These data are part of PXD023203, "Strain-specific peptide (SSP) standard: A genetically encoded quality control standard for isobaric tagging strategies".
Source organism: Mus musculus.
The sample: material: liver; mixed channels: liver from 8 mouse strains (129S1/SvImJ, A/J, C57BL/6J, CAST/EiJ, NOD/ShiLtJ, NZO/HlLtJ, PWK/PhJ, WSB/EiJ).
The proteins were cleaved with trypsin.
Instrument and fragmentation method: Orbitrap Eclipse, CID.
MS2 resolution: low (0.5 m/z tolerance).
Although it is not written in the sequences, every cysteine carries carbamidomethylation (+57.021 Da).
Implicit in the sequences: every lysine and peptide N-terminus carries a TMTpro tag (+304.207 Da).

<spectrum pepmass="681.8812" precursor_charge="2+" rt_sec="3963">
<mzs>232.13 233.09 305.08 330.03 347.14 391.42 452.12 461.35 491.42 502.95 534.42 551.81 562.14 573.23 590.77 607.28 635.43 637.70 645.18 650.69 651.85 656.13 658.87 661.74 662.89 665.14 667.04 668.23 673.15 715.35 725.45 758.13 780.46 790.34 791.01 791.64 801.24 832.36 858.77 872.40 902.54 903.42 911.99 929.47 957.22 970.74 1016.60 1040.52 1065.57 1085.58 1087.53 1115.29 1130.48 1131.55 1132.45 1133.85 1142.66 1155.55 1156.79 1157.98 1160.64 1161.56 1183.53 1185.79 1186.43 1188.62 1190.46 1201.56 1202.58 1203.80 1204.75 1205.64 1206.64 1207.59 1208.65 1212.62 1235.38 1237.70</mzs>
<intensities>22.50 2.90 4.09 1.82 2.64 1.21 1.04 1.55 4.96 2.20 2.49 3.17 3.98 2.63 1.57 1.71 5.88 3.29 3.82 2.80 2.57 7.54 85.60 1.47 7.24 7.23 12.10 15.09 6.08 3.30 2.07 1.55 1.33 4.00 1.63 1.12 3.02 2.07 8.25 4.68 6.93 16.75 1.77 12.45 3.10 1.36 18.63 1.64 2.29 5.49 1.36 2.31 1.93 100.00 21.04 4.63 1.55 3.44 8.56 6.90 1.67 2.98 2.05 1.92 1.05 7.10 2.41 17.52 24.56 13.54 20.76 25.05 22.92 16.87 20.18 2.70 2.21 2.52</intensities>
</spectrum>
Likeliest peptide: EGAS[+27.9949]ILLDGR (90%)
Mods: formylation on S4
Formula: C52[13C]7H100N14[15N]2O20
Share of listed intensity explained: 32%
Bonds covered: 7 of 9
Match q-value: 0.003
Protein match: Methylmalonate-semialdehyde/malonate-semialdehyde dehydrogenase [acylating], mitochondrial (Aldh6a1, Q9EQ20)
Location: 377-386
Observed mass: 1361.748 Da
Order not shown by the fragments: A3-I5
Peak assignments:
y2: 232.13
y3: 347.14
a3: 534.42
y5: 573.23
b5: 790.34
y8: 872.40
b6: 903.42
y9: 929.47
b7: 1016.60
b8: 1131.55
b8 isotope: 1132.45
b9: 1188.62